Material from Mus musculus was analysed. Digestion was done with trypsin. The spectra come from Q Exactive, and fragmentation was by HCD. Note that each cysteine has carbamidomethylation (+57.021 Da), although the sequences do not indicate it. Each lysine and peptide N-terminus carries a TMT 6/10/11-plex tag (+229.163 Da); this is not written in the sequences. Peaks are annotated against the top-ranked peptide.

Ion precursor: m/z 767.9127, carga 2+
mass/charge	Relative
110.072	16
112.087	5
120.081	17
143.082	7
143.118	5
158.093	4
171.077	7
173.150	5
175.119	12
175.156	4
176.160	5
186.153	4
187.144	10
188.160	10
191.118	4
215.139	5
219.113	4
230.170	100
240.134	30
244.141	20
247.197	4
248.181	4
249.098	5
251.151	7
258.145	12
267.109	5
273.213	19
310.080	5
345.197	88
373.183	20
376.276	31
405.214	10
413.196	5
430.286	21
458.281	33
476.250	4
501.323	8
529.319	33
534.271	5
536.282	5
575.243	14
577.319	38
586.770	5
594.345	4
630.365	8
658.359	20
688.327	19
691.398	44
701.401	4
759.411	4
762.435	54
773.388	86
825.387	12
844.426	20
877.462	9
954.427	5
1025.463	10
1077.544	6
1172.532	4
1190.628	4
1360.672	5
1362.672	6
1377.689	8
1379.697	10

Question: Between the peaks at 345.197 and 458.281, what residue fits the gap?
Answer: The gap comes to 113.084. The residue that fits is leucine or isoleucine (L/I), residue mass 113.084.

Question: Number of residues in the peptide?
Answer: Number of residues: 9.

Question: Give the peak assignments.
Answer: [(376.276, "y1 +K"), (594.345, "y2 +W[+31.9898]"), (691.398, "y3 +P"), (762.435, "y4 +A"), (877.462, "y5 +D"), (1077.544, "y7 +AE"), (1190.628, "y8 +L"), (345.197, "b1 +D"), (458.281, "b2 +L"), (529.319, "b3 +A"), (658.359, "b4 +E"), (773.388, "b5 +D"), (844.426, "b6 +A"), (577.319, "y2-NH3"), (430.286, "a2"), (501.323, "a3"), (630.365, "a4"), (230.170, "intact tag")]

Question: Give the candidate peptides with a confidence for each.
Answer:
#1 DLAEDAPW[+31.9898]K, 90%

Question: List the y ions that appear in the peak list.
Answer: y1, y2, y3, y4, y5, y7 and y8.

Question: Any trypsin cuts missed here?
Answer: No site was missed.